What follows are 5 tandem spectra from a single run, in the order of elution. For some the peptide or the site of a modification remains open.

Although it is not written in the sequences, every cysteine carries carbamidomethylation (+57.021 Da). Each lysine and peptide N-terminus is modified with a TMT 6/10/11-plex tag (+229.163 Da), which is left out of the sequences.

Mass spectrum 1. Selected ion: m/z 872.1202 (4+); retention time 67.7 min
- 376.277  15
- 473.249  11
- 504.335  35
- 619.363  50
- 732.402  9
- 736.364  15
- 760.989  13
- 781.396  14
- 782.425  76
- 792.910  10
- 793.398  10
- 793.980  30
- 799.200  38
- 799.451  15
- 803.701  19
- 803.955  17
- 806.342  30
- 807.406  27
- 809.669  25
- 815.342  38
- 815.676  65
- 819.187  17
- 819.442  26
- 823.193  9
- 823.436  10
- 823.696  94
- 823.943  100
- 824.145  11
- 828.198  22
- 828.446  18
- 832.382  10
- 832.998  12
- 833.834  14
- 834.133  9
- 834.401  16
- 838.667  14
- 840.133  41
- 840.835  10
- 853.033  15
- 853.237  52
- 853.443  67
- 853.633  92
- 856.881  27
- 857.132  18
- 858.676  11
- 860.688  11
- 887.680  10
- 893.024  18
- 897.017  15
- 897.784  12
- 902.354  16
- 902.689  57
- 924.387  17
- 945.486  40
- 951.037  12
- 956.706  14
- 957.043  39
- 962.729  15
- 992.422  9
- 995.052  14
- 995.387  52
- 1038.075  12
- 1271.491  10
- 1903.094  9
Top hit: GVYEDHLNDDHNNDDSNNY(+79.97)YYDQK [very low, 35%]; alternatively GVY(+79.97)EDHLNDDHNNDDSNNYYYDQK [very low, 30%]; alternatively GVYEDHLNDDHNNDDS(+79.97)NNYYYDQK [very low, 25%]
From protein: Uncharacterized protein (PF3D7_0504800, C0H4C4); Taxon: Plasmodium falciparum
Peak identities (top candidate):
- 376.277  15 = y1
- 473.249  11 = y5++
- 504.335  35 = y2
- 619.363  50 = y3
- 732.402  9 = unknown
- 736.364  15 = unknown
- 760.989  13 = unknown
- 781.396  14 = unknown
- 782.425  76 = y4
- 792.910  10 = unknown
- 793.398  10 = b5
- 793.980  30 = unknown
- 799.200  38 = unknown
- 799.451  15 = unknown
- 803.701  19 = unknown
- 803.955  17 = unknown
- 806.342  30 = unknown
- 807.406  27 = unknown
- 809.669  25 = unknown
- 815.342  38 = unknown
- 815.676  65 = unknown
- 819.187  17 = unknown
- 819.442  26 = unknown
- 823.193  9 = unknown
- 823.436  10 = unknown
- 823.696  94 = unknown
- 823.943  100 = unknown
- 824.145  11 = unknown
- 828.198  22 = unknown
- 828.446  18 = unknown
- 832.382  10 = unknown
- 832.998  12 = unknown
- 833.834  14 = unknown
- 834.133  9 = unknown
- 834.401  16 = unknown
- 838.667  14 = unknown
- 840.133  41 = unknown
- 840.835  10 = unknown
- 853.033  15 = unknown
- 853.237  52 = unknown
- 853.443  67 = unknown
- 853.633  92 = unknown
- 856.881  27 = unknown
- 857.132  18 = unknown
- 858.676  11 = unknown
- 860.688  11 = unknown
- 887.680  10 = unknown
- 893.024  18 = unknown
- 897.017  15 = unknown
- 897.784  12 = unknown
- 902.354  16 = unknown
- 902.689  57 = unknown
- 924.387  17 = unknown
- 945.486  40 = y5
- 951.037  12 = unknown
- 956.706  14 = unknown
- 957.043  39 = unknown
- 962.729  15 = unknown
- 992.422  9 = unknown
- 995.052  14 = unknown
- 995.387  52 = unknown
- 1038.075  12 = unknown
- 1271.491  10 = unknown
- 1903.094  9 = unknown

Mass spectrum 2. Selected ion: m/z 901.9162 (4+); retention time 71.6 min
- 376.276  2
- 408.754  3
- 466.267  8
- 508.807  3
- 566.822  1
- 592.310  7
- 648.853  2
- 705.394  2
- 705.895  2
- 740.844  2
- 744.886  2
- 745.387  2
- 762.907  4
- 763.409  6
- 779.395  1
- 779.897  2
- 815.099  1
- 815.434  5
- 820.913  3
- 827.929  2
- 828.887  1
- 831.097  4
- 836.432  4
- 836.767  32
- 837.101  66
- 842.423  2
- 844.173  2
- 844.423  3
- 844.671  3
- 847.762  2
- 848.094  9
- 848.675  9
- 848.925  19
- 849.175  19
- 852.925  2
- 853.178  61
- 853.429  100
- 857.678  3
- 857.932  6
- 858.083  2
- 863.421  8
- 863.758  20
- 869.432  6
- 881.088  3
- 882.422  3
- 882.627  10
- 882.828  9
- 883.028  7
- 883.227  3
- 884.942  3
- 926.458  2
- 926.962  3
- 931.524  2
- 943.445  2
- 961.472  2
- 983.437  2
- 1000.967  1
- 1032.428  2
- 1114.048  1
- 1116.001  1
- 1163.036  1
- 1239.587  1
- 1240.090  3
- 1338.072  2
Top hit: KNDDHDIIDEDT(+79.97)S(+79.97)NNEDLERQNK [fairly high, 90%]
Modified residues: phosphorylation on T12 and phosphorylation on S13; Bond coverage: 10 of 22; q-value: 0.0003; From protein: Uncharacterized protein (PF3D7_1025400, Q8IJF0); Taxon: Plasmodium falciparum; Order not fixed by the main ion series: K1-D3, H5-D6, E10-D11, T12-S13, N14-D17, L18-N22
Peak identities:
- 376.276  2 = y1
- 408.754  3 = b3++
- 466.267  8 = b4++
- 508.807  3 = y6++
- 566.822  1 = unknown
- 592.310  7 = b6++
- 648.853  2 = b7++
- 705.394  2 = b8++
- 705.895  2 = b8++ M+1
- 740.844  2 = unknown
- 744.886  2 = y10++
- 745.387  2 = y10++ M+1
- 762.907  4 = b9++
- 763.409  6 = b9++ M+1
- 779.395  1 = y11-H3PO4++
- 779.897  2 = y11-H3PO4++ M+1
- 815.099  1 = unknown
- 815.434  5 = unknown
- 820.913  3 = unknown
- 827.929  2 = unknown
- 828.887  1 = unknown
- 831.097  4 = unknown
- 836.432  4 = unknown
- 836.767  32 = unknown
- 837.101  66 = unknown
- 842.423  2 = unknown
- 844.173  2 = unknown
- 844.423  3 = unknown
- 844.671  3 = unknown
- 847.762  2 = unknown
- 848.094  9 = unknown
- 848.675  9 = unknown
- 848.925  19 = unknown
- 849.175  19 = unknown
- 852.925  2 = unknown
- 853.178  61 = unknown
- 853.429  100 = unknown
- 857.678  3 = unknown
- 857.932  6 = unknown
- 858.083  2 = unknown
- 863.421  8 = unknown
- 863.758  20 = unknown
- 869.432  6 = unknown
- 881.088  3 = unknown
- 882.422  3 = unknown
- 882.627  10 = unknown
- 882.828  9 = unknown
- 883.028  7 = unknown
- 883.227  3 = unknown
- 884.942  3 = b11++
- 926.458  2 = b12-H3PO4++
- 926.962  3 = b12-H3PO4++ M+1
- 931.524  2 = b4
- 943.445  2 = unknown
- 961.472  2 = unknown
- 983.437  2 = unknown
- 1000.967  1 = unknown
- 1032.428  2 = unknown
- 1114.048  1 = unknown
- 1116.001  1 = unknown
- 1163.036  1 = unknown
- 1239.587  1 = unknown
- 1240.090  3 = unknown
- 1338.072  2 = unknown

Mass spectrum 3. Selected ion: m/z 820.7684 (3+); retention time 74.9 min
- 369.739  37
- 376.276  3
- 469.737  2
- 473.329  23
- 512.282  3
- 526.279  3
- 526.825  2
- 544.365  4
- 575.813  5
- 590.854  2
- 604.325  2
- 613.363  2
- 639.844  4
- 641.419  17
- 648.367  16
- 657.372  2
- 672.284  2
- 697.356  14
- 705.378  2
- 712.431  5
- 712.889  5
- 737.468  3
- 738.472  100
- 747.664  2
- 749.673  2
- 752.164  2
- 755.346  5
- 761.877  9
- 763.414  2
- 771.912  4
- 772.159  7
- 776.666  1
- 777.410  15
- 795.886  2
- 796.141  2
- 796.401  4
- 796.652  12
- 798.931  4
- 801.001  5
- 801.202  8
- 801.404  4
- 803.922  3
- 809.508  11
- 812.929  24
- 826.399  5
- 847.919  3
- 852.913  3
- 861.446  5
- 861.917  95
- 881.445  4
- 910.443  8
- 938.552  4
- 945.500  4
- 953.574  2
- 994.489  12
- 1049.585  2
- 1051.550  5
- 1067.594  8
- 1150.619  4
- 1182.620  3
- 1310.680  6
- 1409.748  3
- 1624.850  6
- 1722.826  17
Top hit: RS(+79.97)ASVAGIVGADEEAPPAPK [fairly high, 90%]; alternatively RSAS(+79.97)VAGIVGADEEAPPAPK [very low, 10%]
Modified residues: phosphorylation on S2; Bond coverage: 14 of 19; From protein: Rhoptry-associated protein 1 (PF3D7_1410400, Q8ILZ1); Taxon: Plasmodium falciparum; Order not fixed by the main ion series: R1-A6
Peak identities (top candidate):
- 369.739  37 = y5++
- 376.276  3 = y1
- 469.737  2 = b7++
- 473.329  23 = y2
- 512.282  3 = unknown
- 526.279  3 = b8++
- 526.825  2 = b9-H3PO4++
- 544.365  4 = y3
- 575.813  5 = b9++
- 590.854  2 = b11-H3PO4++
- 604.325  2 = b10++
- 613.363  2 = b4-H3PO4
- 639.844  4 = b11++
- 641.419  17 = y4
- 648.367  16 = b12-H3PO4++
- 657.372  2 = unknown
- 672.284  2 = unknown
- 697.356  14 = b12++
- 705.378  2 = y12++
- 712.431  5 = b5-H3PO4
- 712.889  5 = b13-H3PO4++
- 737.468  3 = unknown
- 738.472  100 = y5
- 747.664  2 = unknown
- 749.673  2 = unknown
- 752.164  2 = unknown
- 755.346  5 = unknown
- 761.877  9 = b13++
- 763.414  2 = unknown
- 771.912  4 = unknown
- 772.159  7 = unknown
- 776.666  1 = unknown
- 777.410  15 = b14-H3PO4++
- 795.886  2 = unknown
- 796.141  2 = unknown
- 796.401  4 = unknown
- 796.652  12 = unknown
- 798.931  4 = unknown
- 801.001  5 = unknown
- 801.202  8 = unknown
- 801.404  4 = unknown
- 803.922  3 = unknown
- 809.508  11 = y6
- 812.929  24 = b15-H3PO4++
- 826.399  5 = b14++
- 847.919  3 = unknown
- 852.913  3 = b15-H2O++
- 861.446  5 = unknown
- 861.917  95 = b15++
- 881.445  4 = b6
- 910.443  8 = b16++
- 938.552  4 = y7
- 945.500  4 = b18-H3PO4++
- 953.574  2 = b8-H3PO4
- 994.489  12 = b18++
- 1049.585  2 = y8-H2O
- 1051.550  5 = b8
- 1067.594  8 = y8
- 1150.619  4 = b9
- 1182.620  3 = y9
- 1310.680  6 = y11
- 1409.748  3 = y12
- 1624.850  6 = b15-H3PO4
- 1722.826  17 = b15

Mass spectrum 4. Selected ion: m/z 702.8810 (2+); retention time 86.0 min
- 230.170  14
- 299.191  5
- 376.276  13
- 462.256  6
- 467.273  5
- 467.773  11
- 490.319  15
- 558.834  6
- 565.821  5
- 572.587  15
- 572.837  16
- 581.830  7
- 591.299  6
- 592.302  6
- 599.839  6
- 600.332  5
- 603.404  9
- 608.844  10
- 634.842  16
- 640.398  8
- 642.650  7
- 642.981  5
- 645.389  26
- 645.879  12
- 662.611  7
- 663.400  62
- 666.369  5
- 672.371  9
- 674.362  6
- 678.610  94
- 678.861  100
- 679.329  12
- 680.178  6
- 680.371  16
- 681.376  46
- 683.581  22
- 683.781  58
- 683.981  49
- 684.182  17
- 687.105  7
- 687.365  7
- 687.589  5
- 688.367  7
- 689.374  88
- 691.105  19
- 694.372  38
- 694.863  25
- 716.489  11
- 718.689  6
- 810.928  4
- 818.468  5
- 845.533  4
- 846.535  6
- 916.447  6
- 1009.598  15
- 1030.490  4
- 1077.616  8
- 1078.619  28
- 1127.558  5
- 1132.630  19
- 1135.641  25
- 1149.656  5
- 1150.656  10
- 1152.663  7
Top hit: S(+79.97)YELLNK [fairly high, 90%]
Modified residues: phosphorylation on S1; Bond coverage: 5 of 6; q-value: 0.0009; From protein: Inner membrane complex protein 1c, putative (PF3D7_1003600, Q8IK01); Taxon: Plasmodium falciparum; Order not fixed by the main ion series: S1-Y2
Peak identities:
- 230.170  14 = whole tag
- 299.191  5 = unknown
- 376.276  13 = y1
- 462.256  6 = b2-H3PO4
- 467.273  5 = unknown
- 467.773  11 = unknown
- 490.319  15 = y2
- 558.834  6 = unknown
- 565.821  5 = unknown
- 572.587  15 = unknown
- 572.837  16 = unknown
- 581.830  7 = unknown
- 591.299  6 = b3-H3PO4
- 592.302  6 = unknown
- 599.839  6 = unknown
- 600.332  5 = unknown
- 603.404  9 = y3
- 608.844  10 = unknown
- 634.842  16 = unknown
- 640.398  8 = unknown
- 642.650  7 = unknown
- 642.981  5 = unknown
- 645.389  26 = unknown
- 645.879  12 = unknown
- 662.611  7 = unknown
- 663.400  62 = unknown
- 666.369  5 = unknown
- 672.371  9 = unknown
- 674.362  6 = unknown
- 678.610  94 = unknown
- 678.861  100 = unknown
- 679.329  12 = unknown
- 680.178  6 = unknown
- 680.371  16 = unknown
- 681.376  46 = unknown
- 683.581  22 = unknown
- 683.781  58 = unknown
- 683.981  49 = unknown
- 684.182  17 = unknown
- 687.105  7 = unknown
- 687.365  7 = unknown
- 687.589  5 = unknown
- 688.367  7 = unknown
- 689.374  88 = unknown
- 691.105  19 = unknown
- 694.372  38 = precursor-NH3++
- 694.863  25 = unknown
- 716.489  11 = y4
- 718.689  6 = unknown
- 810.928  4 = unknown
- 818.468  5 = unknown
- 845.533  4 = y5
- 846.535  6 = unknown
- 916.447  6 = unknown
- 1009.598  15 = unknown
- 1030.490  4 = unknown
- 1077.616  8 = unknown
- 1078.619  28 = unknown
- 1127.558  5 = unknown
- 1132.630  19 = unknown
- 1135.641  25 = unknown
- 1149.656  5 = unknown
- 1150.656  10 = unknown
- 1152.663  7 = unknown

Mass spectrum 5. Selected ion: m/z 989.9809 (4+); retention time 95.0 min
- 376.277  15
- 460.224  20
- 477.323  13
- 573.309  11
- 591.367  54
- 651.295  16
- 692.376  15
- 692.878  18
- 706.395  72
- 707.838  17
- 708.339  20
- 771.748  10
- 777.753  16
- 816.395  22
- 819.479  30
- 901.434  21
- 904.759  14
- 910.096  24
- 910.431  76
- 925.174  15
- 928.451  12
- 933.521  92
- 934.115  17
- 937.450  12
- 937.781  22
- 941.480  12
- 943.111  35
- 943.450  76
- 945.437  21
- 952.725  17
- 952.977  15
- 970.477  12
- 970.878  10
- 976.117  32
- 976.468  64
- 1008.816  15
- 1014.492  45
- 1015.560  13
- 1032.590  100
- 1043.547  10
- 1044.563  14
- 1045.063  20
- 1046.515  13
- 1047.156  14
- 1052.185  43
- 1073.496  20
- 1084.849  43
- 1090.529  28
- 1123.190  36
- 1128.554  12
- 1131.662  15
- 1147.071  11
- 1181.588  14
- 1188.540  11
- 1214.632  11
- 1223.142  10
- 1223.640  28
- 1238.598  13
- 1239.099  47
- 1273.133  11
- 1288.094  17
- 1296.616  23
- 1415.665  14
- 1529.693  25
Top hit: DDINEEQNNIDEIYKS(+79.97)DDHVVNLDNTK [high, 98%]
Modified residues: phosphorylation on S16; Bond coverage: 15 of 26; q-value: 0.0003; From protein: Myosin E, putative (PF3D7_0613900, C6KSY1); Taxon: Plasmodium falciparum; Order not fixed by the main ion series: D1-D2, N4-E5, N8-D11, E12-D17, D18-H19
Peak identities:
- 376.277  15 = y1
- 460.224  20 = b2
- 477.323  13 = y2
- 573.309  11 = b3
- 591.367  54 = y3
- 651.295  16 = unknown
- 692.376  15 = y10++
- 692.878  18 = y10++ M+1
- 706.395  72 = y4
- 707.838  17 = unknown
- 708.339  20 = unknown
- 771.748  10 = unknown
- 777.753  16 = unknown
- 816.395  22 = b5
- 819.479  30 = y5
- 901.434  21 = unknown
- 904.759  14 = unknown
- 910.096  24 = unknown
- 910.431  76 = unknown
- 925.174  15 = unknown
- 928.451  12 = unknown
- 933.521  92 = y6
- 934.115  17 = unknown
- 937.450  12 = unknown
- 937.781  22 = unknown
- 941.480  12 = unknown
- 943.111  35 = unknown
- 943.450  76 = unknown
- 945.437  21 = b6
- 952.725  17 = unknown
- 952.977  15 = unknown
- 970.477  12 = unknown
- 970.878  10 = unknown
- 976.117  32 = unknown
- 976.468  64 = unknown
- 1008.816  15 = unknown
- 1014.492  45 = unknown
- 1015.560  13 = y7-NH3
- 1032.590  100 = y7
- 1043.547  10 = unknown
- 1044.563  14 = y14-H3PO4++
- 1045.063  20 = y14-H3PO4++ M+1
- 1046.515  13 = unknown
- 1047.156  14 = unknown
- 1052.185  43 = unknown
- 1073.496  20 = b7
- 1084.849  43 = unknown
- 1090.529  28 = unknown
- 1123.190  36 = unknown
- 1128.554  12 = unknown
- 1131.662  15 = y8
- 1147.071  11 = unknown
- 1181.588  14 = unknown
- 1188.540  11 = unknown
- 1214.632  11 = unknown
- 1223.142  10 = y17-H3PO4++
- 1223.640  28 = y17-H3PO4++ M+1
- 1238.598  13 = b17-H3PO4++
- 1239.099  47 = unknown
- 1273.133  11 = unknown
- 1288.094  17 = unknown
- 1296.616  23 = unknown
- 1415.665  14 = unknown
- 1529.693  25 = b11

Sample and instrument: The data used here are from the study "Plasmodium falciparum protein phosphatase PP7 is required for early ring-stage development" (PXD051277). The sample was prepared from Plasmodium falciparum 3D7. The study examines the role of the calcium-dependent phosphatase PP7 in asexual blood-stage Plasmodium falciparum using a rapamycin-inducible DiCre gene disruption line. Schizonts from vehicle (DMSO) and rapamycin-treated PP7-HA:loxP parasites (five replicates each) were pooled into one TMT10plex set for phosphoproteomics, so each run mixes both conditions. Experimental condition: strain: 3D7 DiCre PP7-HA:loxP; material: schizonts (saponin-lysed parasite pellet); medium: RPMI 1640 with Albumax II in human erythrocytes; extract: SMOAC phosphopeptide enrichment, basic reversed-phase fractionation; tmt channels: vehicle (DMSO) vs rapamycin-induced PP7 disruption, 5 each; fraction: fraction 4. Peptides were produced with trypsin as the protease. The instrument was Orbitrap Eclipse, and the fragmentation method was CID.